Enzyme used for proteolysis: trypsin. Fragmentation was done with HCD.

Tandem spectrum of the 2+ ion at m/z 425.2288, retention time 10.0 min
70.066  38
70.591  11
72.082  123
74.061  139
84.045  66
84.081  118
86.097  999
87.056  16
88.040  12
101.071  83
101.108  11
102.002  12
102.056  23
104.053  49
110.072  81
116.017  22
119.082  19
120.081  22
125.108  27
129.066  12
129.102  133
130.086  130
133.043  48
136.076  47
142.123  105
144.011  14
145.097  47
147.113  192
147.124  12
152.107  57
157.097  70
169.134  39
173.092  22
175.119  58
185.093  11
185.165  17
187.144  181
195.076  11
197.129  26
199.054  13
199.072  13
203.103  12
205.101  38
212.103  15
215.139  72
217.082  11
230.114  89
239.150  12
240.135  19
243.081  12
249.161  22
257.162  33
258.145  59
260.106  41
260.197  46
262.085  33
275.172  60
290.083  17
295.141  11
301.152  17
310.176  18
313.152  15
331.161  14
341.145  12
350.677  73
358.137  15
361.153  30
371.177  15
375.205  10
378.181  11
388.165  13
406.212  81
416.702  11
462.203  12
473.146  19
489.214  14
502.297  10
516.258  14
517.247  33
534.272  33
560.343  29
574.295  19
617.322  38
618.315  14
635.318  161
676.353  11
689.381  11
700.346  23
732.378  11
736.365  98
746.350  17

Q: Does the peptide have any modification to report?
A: No modifications to list.

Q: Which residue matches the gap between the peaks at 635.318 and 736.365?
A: The gap amounts to 101.047; the matching residue is threonine (T) at residue mass 101.048.

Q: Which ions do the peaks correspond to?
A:
147.113  y(1) +K
275.172  y(2) +Q
406.212  y(3) +M
534.272  y(4) +Q
635.318  y(5) +T
736.365  y(6) +T
215.139  b(2) +LT
129.102  y(1)-H2O
130.086  y(1)-NH3
257.162  y(2)-H2O
258.145  y(2)-NH3
516.258  y(4)-H2O
517.247  y(4)-NH3
197.129  b(2)-H2O
187.144  a(2)
185.093  int(TT-H2O)
203.103  int(TT)
212.103  int(TQ-H2O)
230.114  int(TQ)
260.106  int(QM)
313.152  int(TTQ-H2O)
331.161  int(TTQ)
361.153  int(TQM)
388.165  int(QMQ)
462.203  int(TTQM)
489.214  int(TQMQ)
74.061  imm T
84.045  imm Q-NH3
84.081  imm K-NH3
86.097  imm L/I
101.071  imm Q
101.108  imm K
104.053  imm M

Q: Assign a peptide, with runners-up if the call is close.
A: LTTQMQK 99%